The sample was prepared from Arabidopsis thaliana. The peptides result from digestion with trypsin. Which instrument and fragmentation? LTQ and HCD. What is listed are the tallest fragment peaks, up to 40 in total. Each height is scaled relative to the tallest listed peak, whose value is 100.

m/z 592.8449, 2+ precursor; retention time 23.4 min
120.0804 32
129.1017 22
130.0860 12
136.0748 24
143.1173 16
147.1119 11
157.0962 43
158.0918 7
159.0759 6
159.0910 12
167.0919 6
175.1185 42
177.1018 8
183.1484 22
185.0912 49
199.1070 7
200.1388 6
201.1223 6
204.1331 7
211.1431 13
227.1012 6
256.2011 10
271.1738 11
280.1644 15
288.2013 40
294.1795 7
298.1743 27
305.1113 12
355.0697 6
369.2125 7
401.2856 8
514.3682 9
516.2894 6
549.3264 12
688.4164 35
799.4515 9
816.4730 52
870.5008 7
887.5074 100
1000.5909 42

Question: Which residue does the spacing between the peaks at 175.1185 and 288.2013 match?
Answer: The step is 113.0828; leucine or isoleucine (L/I) has residue mass 113.0841 and matches it.

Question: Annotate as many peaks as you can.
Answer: 175.1185 (y1 +R), 288.2013 (y2 +I), 401.2856 (y3 +L), 514.3682 (y4 +L), 688.4164 (y5 +C(pam)), 816.4730 (y6 +Q), 887.5074 (y7 +A), 1000.5909 (y8 +L), 549.3264 (y9++ +P), 185.0912 (b2 +SP), 298.1743 (b3 +L), 369.2125 (b4 +A), 158.0918 (y1-NH3), 271.1738 (y2-NH3), 799.4515 (y6-NH3), 280.1644 (b3-H2O), 157.0962 (a2), 183.1484 (internal-PL-CO), 211.1431 (internal-PL)

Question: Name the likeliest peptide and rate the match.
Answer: SPLAQC(pam)LLIR
Confidence in the match: 90%

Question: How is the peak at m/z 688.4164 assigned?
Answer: The m/z 688.4164 peak is y5, meaning the last 5 residues (CLLIR), charge 1+.

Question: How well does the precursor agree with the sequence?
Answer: Calc. m/z 592.8446, error +0.4 ppm.

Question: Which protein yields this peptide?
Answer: Coatomer subunit gamma (At4g34450, Q0WW26), residues 227 to 236.